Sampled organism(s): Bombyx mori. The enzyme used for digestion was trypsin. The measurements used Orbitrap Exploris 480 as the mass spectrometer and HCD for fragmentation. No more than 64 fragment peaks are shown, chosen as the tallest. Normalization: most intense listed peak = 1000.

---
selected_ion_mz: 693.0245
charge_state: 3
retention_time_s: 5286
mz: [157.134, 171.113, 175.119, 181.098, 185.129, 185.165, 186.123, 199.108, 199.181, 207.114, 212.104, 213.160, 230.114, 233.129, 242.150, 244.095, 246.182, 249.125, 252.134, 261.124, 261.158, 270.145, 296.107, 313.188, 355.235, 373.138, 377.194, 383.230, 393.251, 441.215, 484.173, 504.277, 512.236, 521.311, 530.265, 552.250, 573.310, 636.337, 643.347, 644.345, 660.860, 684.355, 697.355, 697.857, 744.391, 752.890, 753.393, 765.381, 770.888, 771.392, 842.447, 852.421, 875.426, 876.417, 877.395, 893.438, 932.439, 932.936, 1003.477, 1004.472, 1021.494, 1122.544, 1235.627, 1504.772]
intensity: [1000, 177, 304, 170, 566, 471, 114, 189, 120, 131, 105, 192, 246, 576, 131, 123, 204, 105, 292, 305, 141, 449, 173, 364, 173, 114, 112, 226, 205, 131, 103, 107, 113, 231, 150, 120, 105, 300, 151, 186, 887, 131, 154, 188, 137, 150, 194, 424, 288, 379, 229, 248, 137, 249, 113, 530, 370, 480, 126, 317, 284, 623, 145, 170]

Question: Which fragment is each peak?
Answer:
157.13  a2
171.11  int PT-CO
181.10  int PT-H2O
185.13  b2
199.11  int PT
212.10  int TQ-H2O
230.11  int TQ
233.13  int PY-CO
242.15  int LQ
244.10  int DQ
246.18  y2
252.13  int PTA-H2O
261.12  int PY
261.16  y4++
270.15  int PTA
313.19  b3
373.14  int QED
383.23  int PTAI
393.25  y3
504.28  y4-NH3
521.31  y4
530.27  int PYPTA
573.31  b5
636.34  y5
643.35  int PYPTAI
752.89  y13++
753.39  b7-H2O
765.38  y6
842.45  b8
875.43  y7-H2O
876.42  y7-NH3
893.44  y7
1003.48  y8-H2O
1004.47  y8-NH3
1021.49  y8
1122.54  y9
1235.63  y10
1504.77  y13

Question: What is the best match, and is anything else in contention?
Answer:
  ALQPYPTAITQQEDQFVK, probability 99%

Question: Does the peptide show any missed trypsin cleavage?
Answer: Missed sites: 0.